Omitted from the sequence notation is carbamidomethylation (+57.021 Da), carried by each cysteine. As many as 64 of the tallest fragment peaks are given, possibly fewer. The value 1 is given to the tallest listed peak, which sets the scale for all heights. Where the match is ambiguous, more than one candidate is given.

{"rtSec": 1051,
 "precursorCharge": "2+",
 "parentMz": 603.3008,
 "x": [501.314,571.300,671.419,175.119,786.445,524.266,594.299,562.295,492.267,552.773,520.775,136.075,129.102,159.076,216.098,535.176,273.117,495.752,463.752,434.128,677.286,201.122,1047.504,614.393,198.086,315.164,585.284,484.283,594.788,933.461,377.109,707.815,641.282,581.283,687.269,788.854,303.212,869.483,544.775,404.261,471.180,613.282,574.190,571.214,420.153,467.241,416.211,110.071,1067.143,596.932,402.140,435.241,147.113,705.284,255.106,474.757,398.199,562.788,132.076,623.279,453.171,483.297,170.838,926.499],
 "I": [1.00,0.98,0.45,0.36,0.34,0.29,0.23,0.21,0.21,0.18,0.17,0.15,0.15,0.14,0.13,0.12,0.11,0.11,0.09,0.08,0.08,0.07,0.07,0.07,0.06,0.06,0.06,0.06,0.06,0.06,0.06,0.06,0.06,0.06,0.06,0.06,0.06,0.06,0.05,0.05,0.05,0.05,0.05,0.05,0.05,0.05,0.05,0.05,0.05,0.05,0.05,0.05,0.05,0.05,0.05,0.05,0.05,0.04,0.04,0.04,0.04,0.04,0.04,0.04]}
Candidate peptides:
  TGGGM[Oxidation]DGLPTKR - very high
Modified residues: oxidation on M5; Calculated mass: 1204.5870 Da; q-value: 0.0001; Source protein: Eukaryotic translation initiation factor 3 subunit C (AXG93_1247s1120, A0A176WN22)
Annotated peaks: 501.31 y4; 571.30 parent-CH4SO++; 671.42 y6; 175.12 y1; 786.45 y7; 524.27 y10++; 594.30 parent-H2O++; 492.27 y10-CH4SO++; 552.77 y11++; 520.78 y11-CH4SO++; 159.08 b2; 216.10 b3; 535.18 b6; 273.12 b4; 495.75 y9++; 463.75 y9-CH4SO++; 677.29 a8; 1047.50 y10; 614.39 y5; 198.09 b3-H2O; 484.28 y4-NH3; 594.79 parent-NH3++; 933.46 y8; 377.11 internal GGM[Oxidation]D; 641.28 b8-CH4SO; 687.27 b8-H2O; 303.21 y2; 869.48 y8-CH4SO; 404.26 y3; 471.18 b6-CH4SO; 574.19 b7-H2O; 420.15 b5; 467.24 y8++; 402.14 b5-H2O; 435.24 y8-CH4SO++; 705.28 b8; 255.11 b4-H2O; 483.30 y4-H2O; 926.50 y9-CH4SO

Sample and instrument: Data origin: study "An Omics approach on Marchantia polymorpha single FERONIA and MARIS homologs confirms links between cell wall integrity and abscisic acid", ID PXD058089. Derived from Marchantia polymorpha. Sample details: run type: fraction series; material: thallus with rhizoids; pooled conditions: Tak-1, Tak-2, Mpfer-1, Mpmri-1; extract: strong cation exchange fractionation; fraction: SCX fraction 7. Proteins were cut into peptides with trypsin. Data were collected with HCD fragmentation on Q Exactive Plus.